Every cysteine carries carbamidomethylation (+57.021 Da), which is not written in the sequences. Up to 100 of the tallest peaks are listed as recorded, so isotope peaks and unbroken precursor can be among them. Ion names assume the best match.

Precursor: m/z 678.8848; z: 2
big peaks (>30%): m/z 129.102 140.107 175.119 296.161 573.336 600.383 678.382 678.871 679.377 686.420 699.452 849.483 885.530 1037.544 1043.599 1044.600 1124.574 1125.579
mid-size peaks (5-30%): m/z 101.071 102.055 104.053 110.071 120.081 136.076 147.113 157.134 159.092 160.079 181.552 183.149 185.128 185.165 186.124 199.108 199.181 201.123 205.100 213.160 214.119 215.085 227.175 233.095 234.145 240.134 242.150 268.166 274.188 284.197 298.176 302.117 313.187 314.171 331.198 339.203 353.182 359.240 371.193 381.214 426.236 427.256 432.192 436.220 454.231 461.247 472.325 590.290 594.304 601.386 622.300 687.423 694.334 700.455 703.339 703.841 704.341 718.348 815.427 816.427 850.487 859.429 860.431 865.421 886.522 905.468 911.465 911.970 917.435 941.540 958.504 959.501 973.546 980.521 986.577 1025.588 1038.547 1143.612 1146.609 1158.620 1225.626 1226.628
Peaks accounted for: 175.119 (y1 +R); 359.240 (y2 +K(+56.03)); 472.325 (y3 +L); 600.383 (y4 +Q); 699.452 (y5 +V); 885.530 (y6 +W); 986.577 (y7 +T); 1043.599 (y8 +G); 314.171 (b2 +EK(+56.03)); 371.193 (b3 +G); 1025.588 (y8-H2O); 296.161 (b2-H2O); 353.182 (b3-H2O); 454.231 (b4-H2O); 980.521 (b8-H2O); 102.055 (a1); 101.071 (immonium Q); 159.092 (immonium W); 601.386 (y4 M+1); 700.455 (y5 M+1); 1044.600 (y8 M+1)
Best match: EK(+56.03)GTWVQLK(+56.03)R 90%
Calculated mass: 1355.7561 Da | Source protein: Large ribosomal subunit protein eL21 (RPL21, P46778) | Position in protein: 121-130 | Order taken from the database: E1-K2

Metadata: Organisms in this study: Escherichia coli and Homo sapiens. Sample conditions: strain: A549; material: cells; treatment: 4% formaldehyde fixation; dose: 1 mM labeling reagent; time: 30 min labeling; medium: Ham's F-12K with 10% FBS. The proteins underwent trypsin digestion. Setup: Orbitrap Eclipse, HCD.